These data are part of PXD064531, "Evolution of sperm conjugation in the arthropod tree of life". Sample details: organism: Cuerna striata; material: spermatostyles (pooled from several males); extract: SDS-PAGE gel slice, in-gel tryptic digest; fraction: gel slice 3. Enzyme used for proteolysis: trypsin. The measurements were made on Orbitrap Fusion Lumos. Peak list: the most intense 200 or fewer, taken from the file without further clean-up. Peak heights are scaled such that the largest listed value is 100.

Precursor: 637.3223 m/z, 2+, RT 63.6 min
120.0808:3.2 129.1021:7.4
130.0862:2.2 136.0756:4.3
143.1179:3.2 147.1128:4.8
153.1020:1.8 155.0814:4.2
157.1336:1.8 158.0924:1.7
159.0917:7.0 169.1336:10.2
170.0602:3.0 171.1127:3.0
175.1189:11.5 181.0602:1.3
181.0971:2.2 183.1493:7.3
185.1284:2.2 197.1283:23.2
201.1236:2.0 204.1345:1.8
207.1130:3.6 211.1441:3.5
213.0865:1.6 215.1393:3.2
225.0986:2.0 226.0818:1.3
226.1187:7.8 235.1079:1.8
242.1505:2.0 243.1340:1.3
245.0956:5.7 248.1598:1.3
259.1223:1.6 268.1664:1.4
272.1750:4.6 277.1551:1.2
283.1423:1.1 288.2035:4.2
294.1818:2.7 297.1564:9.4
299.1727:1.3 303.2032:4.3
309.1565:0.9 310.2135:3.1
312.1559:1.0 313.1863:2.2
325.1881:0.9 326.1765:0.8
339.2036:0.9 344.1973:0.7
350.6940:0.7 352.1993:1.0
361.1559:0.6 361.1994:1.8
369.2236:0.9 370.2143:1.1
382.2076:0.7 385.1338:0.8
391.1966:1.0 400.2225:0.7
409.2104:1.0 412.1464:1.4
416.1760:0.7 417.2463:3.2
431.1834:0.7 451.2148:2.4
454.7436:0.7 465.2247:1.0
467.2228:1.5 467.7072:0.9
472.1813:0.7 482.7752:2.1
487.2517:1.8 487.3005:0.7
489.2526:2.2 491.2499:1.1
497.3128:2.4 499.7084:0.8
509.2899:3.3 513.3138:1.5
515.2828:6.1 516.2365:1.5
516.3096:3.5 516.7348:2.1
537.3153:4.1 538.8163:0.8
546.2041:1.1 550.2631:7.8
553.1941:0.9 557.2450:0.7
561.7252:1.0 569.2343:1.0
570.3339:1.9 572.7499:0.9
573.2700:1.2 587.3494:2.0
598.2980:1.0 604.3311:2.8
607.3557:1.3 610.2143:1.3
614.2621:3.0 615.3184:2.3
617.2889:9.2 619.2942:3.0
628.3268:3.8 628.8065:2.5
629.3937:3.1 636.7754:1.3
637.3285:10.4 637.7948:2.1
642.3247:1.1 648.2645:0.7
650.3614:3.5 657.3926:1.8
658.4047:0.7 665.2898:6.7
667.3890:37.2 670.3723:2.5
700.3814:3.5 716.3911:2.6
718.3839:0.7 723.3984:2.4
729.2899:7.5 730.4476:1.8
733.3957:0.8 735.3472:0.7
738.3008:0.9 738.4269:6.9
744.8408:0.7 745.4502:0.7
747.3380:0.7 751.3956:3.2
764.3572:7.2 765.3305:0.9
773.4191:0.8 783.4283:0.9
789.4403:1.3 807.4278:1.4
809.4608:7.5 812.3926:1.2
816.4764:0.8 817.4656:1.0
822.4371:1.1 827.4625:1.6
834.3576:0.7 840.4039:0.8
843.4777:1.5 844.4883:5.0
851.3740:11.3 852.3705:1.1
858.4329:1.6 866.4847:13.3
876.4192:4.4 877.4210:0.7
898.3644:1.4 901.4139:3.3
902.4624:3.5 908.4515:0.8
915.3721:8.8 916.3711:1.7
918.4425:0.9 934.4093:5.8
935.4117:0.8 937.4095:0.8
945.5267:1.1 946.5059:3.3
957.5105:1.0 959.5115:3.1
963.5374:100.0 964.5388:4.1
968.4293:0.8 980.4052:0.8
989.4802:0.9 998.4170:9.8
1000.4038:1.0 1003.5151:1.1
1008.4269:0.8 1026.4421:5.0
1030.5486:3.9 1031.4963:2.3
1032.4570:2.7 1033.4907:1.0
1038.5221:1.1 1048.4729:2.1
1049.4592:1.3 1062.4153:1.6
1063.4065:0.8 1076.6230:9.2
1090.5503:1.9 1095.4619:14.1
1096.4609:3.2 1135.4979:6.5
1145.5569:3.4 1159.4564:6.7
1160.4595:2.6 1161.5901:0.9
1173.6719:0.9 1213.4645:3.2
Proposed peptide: QDADNTLVELR (highly likely, 90%)
Elemental formula: C52H88N16O21 | Theoretical neutral mass: 1272.6310 Da | Precursor error: -0.7 ppm | Explained intensity: 8% | Bonds covered: 10 of 10 | Protein match: PLAT domain-containing protein (g.26297, A0A1B6GYP9) | Measured neutral mass: 1272.630 Da | Stretches of unproven order: none
Peak annotations: 175.12 -> y1 | 288.20 -> y2 | 417.25 -> y3 | 516.31 -> y4 | 629.39 -> y5 | 730.45 -> y6 | 844.49 -> y7 | 959.51 -> y8 | 1030.55 -> y9 | 1145.56 -> y10 | 158.09 -> y1-NH3 | 400.22 -> y3-NH3 | 827.46 -> y7-NH3 | 226.08 -> b2-H2O | 412.15 -> b4-H2O | 968.43 -> b9-H2O | 628.33 -> precursor-H2O^2+ | 628.81 -> precursor-NH3^2+
Apparently also in the isolation window: VPIPGAAPGPGIAR [z=2] - 197.13 -> b2 | 310.21 -> b3 | 513.31 -> y5 | 570.33 -> y6 | 667.39 -> y7 | 738.43 -> y8 | 809.46 -> y9 | 866.48 -> y10 | 963.54 -> y11 | 1076.62 -> y12 | 1173.67 -> y13